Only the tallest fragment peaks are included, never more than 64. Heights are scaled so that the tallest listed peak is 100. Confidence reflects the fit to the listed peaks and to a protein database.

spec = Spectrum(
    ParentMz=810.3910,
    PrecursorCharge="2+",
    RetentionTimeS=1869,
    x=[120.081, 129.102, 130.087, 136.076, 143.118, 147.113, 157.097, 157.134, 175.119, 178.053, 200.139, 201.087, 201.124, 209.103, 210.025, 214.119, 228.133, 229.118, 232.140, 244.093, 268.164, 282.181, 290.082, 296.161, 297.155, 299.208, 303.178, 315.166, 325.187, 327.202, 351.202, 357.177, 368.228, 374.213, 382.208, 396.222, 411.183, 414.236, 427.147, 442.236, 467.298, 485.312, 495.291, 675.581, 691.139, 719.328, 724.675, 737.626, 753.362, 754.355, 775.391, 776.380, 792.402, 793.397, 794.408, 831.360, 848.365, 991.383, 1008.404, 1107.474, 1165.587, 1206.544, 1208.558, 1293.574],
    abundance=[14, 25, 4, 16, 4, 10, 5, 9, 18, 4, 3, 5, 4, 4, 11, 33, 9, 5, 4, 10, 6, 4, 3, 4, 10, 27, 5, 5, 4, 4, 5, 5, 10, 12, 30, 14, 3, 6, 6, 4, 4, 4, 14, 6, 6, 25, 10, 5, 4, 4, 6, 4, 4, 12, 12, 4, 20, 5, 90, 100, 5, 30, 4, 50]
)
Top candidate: VGGLSVVC[+57.0215]ESEEAAGR
How sure: 0.99
Not ruled out: -
Molecular formula: C65H110N20O26S | Precursor neutral mass: 1618.767 Da | Order not fixed by the main ion series: V1-G2, S10-E12
Interpreted peaks: {"175.12": "y1", "232.14": "y2", "303.18": "y3", "374.21": "y4", "719.33": "y7", "848.37": "y8", "1008.40": "y9", "1107.47": "y10", "1206.54": "y11", "1293.57": "y12", "157.10": "b2", "214.12": "b3", "327.20": "b4", "414.24": "b5", "991.38": "y9-NH3", "396.22": "b5-H2O", "495.29": "b6-H2O", "129.10": "a2", "299.21": "a4", "201.09": "internal EA", "201.12": "internal LS", "228.13": "internal GGL", "290.08": "internal C[+57.0215]E", "315.17": "internal GGLS"}

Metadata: The sample was digested using trypsin. Instrument = Q Exactive HF; fragmentation = HCD.